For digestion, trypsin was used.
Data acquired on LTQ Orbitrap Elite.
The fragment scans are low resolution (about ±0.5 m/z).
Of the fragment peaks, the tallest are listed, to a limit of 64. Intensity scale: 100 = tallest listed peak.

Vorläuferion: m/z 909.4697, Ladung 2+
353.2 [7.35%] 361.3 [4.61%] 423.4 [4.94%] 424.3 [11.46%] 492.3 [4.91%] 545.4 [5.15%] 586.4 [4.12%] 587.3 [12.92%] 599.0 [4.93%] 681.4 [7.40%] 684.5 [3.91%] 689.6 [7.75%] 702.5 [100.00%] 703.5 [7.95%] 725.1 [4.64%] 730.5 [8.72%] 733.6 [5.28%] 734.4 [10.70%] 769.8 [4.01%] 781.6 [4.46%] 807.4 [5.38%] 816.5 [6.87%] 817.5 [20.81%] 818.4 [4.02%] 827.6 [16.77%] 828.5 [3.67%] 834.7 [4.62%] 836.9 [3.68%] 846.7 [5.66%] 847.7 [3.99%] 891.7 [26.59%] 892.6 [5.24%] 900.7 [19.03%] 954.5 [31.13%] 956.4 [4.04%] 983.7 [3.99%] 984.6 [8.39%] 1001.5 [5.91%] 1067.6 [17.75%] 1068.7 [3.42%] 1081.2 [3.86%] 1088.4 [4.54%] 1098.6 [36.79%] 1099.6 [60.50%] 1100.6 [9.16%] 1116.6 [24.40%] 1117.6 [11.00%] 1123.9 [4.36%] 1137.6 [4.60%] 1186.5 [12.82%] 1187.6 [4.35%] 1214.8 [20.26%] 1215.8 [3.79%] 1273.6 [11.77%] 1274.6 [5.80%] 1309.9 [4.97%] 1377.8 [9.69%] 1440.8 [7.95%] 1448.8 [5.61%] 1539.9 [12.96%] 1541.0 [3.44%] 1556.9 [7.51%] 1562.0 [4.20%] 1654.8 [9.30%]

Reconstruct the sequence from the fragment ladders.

Precursor m/z = 909.4697, charge = 2+, neutral mass = 1816.925 Da.

y ladder, read from the C-terminal end, beginning with water plus a proton (19.018):
y ion 361.3: +342.3 = maybe R + W; order not shown
y ion 492.3: +131.0 = M
y ion 702.5: +210.2 = maybe L/I + P; order not shown
y ion 817.5: +115.0 = D
y ion 954.5: +137.0 = H
y ion 1067.6: +113.1 = L/I
y ion 1214.8: +147.2 = F
y ion 1377.8: +163.0 = Y
y ion 1448.8: +71.0 = A
y ion 1562.0: +113.2 = L/I
Between the last y ion and the whole peptide (MH+): 255.9 = maybe K/Q + K/Q

b fragments, read from the N-terminus, starting with one proton (1.007):
b ion 1001.5: +1000.5 = an unresolved gap
b ion 1116.6: +115.1 = D
b ion 1556.9: +440.3 = an unresolved gap
Spacing between the final b ion and MH+ minus water: 243.0 = maybe D + K/Q, or E + N, or G + W, or R + S; order not shown

From b 1556.9, y 361.3 and the neutral mass: 99.3 = V

Partial sequence: [255.9 Da]LAYFLHD[210.2 Da]MV[243.0 Da]. Mass does not tell L from I, so L stands for either.

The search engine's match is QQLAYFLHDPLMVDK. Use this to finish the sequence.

The gap of 255.9 is QQ, calculated 256.117.
The gap of 210.2 is PL, calculated 210.137.
The gap of 243.0 is DK, calculated 243.122.
Total: 1816.918 Da calculated, 1816.925 Da from the precursor.

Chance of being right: 99%
Ions assigned: 702.5: y_6; 1099.6: b_9-NH3; 1098.6: b_9-H2O; 954.5: y_8; 1116.6: b_9; 817.5: y_7; 1214.8: y_10; 900.7: prec-H2O^2; 1067.6: y_9; 827.6: b_14-H2O^2; 1539.9: b_13-NH3; 587.3: b_5-NH3; 424.3: b_4-NH3; 1117.6: b_9 isotope; 734.4: b_6-NH3; 1377.8: y_11; 1654.8: b_14-NH3; 1100.6: b_9-NH3 isotope; 984.6: b_8-NH3; 1440.8: b_12-NH3; 703.5: y_6 isotope; 689.6: y_11^2; 1556.9: b_13; 353.2: b_3-NH3; 1001.5: b_8; 846.7: b_7-H2O; 1448.8: y_12; 733.6: b_6-H2O; 423.4: b_4-H2O; 492.3: y_4; 725.1: y_12^2; 361.3: y_3; 781.6: y_13^2; 1562.0: y_13; 586.4: b_5-H2O; 818.4: y_7 isotope; 847.7: b_7-H2O isotope; 983.7: b_8-H2O; 684.5: y_6-H2O; 1215.8: y_10 isotope; 1541.0: b_13-NH3 isotope; 1068.7: y_9 isotope